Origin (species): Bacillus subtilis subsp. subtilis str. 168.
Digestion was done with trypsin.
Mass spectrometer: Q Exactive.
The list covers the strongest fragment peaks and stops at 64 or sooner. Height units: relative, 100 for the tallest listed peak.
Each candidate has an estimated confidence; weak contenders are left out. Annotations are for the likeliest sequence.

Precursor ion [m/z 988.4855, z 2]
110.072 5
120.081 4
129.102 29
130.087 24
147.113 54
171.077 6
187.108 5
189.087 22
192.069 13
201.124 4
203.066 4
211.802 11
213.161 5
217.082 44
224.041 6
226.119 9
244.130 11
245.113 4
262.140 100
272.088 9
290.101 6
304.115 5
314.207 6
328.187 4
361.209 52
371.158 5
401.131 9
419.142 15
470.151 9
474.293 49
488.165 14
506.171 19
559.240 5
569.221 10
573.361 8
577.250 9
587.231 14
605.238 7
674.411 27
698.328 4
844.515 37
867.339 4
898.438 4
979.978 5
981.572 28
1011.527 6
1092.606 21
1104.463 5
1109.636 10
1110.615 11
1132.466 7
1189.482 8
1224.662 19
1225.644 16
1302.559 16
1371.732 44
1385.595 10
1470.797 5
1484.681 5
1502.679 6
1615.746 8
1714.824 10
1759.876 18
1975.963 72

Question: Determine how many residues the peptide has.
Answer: Length: 18 residues.

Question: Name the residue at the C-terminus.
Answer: That is lysine (K).

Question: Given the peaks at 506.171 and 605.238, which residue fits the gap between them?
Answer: The gap amounts to 99.067; the matching residue is valine (V) at residue mass 99.068.

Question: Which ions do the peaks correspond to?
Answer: {"147.113": "y1", "262.140": "y2", "361.209": "y3", "474.293": "y4", "573.361": "y5", "674.411": "y6", "844.515": "y8", "981.572": "y9", "1109.636": "y10", "1224.662": "y11", "1371.732": "y12", "1470.797": "y13", "1759.876": "y16", "217.082": "b2", "304.115": "b3", "419.142": "b4", "506.171": "b5", "605.238": "b6", "867.339": "b8", "1132.466": "b10", "1189.482": "b11", "1302.559": "b12", "1502.679": "b14", "1615.746": "b15", "1714.824": "b16", "129.102": "y1-H2O", "130.087": "y1-NH3", "244.130": "y2-H2O", "245.113": "y2-NH3", "1092.606": "y10-NH3", "401.131": "b4-H2O", "488.165": "b5-H2O", "587.231": "b6-H2O", "1385.595": "b13-H2O", "1484.681": "b14-H2O", "189.087": "a2", "577.250": "a6", "1104.463": "a10", "979.978": "prec-NH3^2", "1975.963": "prec", "187.108": "internal SV", "201.124": "internal TV", "203.066": "internal SD", "213.161": "internal VL", "272.088": "internal SDS-H2O", "290.101": "internal SDS", "314.207": "internal ITV", "328.187": "internal LVD", "110.072": "immonium H", "120.081": "immonium F"}

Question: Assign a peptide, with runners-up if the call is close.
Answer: SESDSVFDQHGITVLVDK (prob. 0.99)

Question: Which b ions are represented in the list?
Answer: b2, b3, b4, b5, b6, b8, b10, b11, b12, b14, b15 and b16.

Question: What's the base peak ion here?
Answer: For m/z 262.140, the assignment is y2: the last 2 residues (DK), charge 1+.

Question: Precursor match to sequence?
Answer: The error is +1.5 ppm, given a calculated m/z of 988.4840.